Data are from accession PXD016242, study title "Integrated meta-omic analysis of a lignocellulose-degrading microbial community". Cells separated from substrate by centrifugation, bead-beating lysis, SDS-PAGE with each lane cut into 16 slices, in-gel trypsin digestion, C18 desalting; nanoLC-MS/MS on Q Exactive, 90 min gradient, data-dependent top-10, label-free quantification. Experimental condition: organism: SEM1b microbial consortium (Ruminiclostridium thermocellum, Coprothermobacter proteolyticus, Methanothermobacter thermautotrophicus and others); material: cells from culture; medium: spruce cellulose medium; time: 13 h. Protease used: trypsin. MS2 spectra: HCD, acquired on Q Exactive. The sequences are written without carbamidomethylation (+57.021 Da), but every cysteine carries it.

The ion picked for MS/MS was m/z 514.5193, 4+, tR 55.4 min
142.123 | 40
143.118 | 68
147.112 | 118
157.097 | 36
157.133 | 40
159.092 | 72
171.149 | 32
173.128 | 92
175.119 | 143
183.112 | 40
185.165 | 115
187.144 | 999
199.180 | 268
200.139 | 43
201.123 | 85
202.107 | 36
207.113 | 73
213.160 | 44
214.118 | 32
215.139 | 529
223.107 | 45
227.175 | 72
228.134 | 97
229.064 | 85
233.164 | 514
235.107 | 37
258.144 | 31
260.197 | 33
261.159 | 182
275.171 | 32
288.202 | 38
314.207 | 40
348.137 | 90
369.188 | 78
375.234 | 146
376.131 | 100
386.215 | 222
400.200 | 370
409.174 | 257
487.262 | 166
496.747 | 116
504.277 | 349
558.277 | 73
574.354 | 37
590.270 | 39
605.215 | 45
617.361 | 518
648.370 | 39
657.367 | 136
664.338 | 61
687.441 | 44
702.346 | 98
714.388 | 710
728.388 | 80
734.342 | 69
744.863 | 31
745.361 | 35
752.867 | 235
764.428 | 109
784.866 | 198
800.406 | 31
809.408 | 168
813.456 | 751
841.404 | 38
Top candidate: no peptide assigned